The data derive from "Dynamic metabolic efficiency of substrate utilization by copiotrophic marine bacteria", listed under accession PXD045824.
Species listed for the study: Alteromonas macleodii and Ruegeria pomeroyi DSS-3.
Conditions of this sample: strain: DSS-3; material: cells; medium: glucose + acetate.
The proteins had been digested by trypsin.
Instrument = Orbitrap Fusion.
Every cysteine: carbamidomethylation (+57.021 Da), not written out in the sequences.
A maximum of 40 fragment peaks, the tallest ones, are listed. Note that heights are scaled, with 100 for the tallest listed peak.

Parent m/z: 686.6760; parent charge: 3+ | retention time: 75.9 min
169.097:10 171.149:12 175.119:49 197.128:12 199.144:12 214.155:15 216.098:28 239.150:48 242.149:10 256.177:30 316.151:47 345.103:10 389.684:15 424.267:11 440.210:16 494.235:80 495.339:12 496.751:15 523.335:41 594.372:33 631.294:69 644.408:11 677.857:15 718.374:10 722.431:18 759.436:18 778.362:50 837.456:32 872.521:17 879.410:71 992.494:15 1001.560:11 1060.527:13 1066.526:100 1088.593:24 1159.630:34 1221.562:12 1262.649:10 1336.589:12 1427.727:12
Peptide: VRPAVAQDGGDITFHGFDR
Estimated confidence: confident
Mods: none | Chemical formula: C90H136N28O28 | Monoisotopic mass: 2057.0079 Da | Mass error: -0.8 ppm | Explained intensity: 78% | Bond coverage: 12 of 18 | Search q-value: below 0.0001 | From protein: NifU domain protein (SPO0382, Q5LXH0) | Organism: Ruegeria pomeroyi
Fragment ions:
1066.526 b11
494.235 y4
879.410 y7
631.294 y5
778.362 y6
175.119 y1
239.150 b2-NH3
316.151 y5^2
523.335 b5
594.372 b6
837.456 b8
256.177 b2
722.431 b7
440.210 y7^2
496.751 y8^2
389.684 y6^2
992.494 y8
1427.727 b14
1336.589 y12
1221.562 y11
495.339 a5
424.267 b4
1262.649 b13-H2O
169.097 int PA
242.149 int AVA
345.103 int DGGD